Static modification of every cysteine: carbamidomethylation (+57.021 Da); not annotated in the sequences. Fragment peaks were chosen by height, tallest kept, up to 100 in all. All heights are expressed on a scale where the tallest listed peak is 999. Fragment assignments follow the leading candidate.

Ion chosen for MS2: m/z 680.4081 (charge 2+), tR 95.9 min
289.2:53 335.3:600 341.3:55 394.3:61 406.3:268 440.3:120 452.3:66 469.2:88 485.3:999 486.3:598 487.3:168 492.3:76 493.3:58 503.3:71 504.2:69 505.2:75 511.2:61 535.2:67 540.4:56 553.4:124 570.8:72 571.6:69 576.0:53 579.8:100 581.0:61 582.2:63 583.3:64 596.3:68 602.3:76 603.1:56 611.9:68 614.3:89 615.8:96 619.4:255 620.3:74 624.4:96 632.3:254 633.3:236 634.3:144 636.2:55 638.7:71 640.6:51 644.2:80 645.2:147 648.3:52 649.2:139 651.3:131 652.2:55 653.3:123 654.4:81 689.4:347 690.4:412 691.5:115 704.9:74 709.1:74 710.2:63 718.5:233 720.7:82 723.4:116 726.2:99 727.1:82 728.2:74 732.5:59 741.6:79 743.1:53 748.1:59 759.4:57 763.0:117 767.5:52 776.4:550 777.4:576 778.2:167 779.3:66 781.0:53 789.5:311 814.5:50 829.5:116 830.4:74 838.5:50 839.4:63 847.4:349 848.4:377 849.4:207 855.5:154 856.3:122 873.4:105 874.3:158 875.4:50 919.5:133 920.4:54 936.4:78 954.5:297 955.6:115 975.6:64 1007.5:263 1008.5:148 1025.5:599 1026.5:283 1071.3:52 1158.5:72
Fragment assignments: {"335.3": "y3+", "406.3": "y4+", "505.2": "y5+", "553.4": "b6-H2O+", "602.3": "y6-NH3+", "619.4": "y6+", "620.3": "y6+ M+1", "624.4": "b7-H2O+", "718.5": "y7+", "723.4": "b8-H2O+", "789.5": "y8+", "838.5": "b9-NH3+", "855.5": "b9+", "954.5": "b10+", "955.6": "b10+ M+1", "975.6": "y10+", "1025.5": "b11+", "1026.5": "b11+ M+1"}
Peptide matches:
1. SLALSVAVNVAPGR(+6.02) | 0.99
Modifications: a heavy SILAC label on R14
Formula: C53[13C]6H104N18O18
Mass error: +2.9 ppm
Bond coverage: 7 of 13
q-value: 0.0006
Protein: Stalled ribosome sensor GCN1 (GCN1, Q92616)
Location: 2486-2499

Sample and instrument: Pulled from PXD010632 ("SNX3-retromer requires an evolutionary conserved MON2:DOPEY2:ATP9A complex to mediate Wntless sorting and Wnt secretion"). Sample organism: Homo sapiens. Sample conditions: strain: RPE-1; material: cell lysate; extract: GFP nanotrap immunoprecipitation; silac channels: GFP (light), GFP-SNX3 (medium), GFP-SNX12 (heavy). Proteolytic enzyme: trypsin. Acquisition: CID on LTQ Orbitrap Velos. MS2 resolution: low (0.5 m/z tolerance).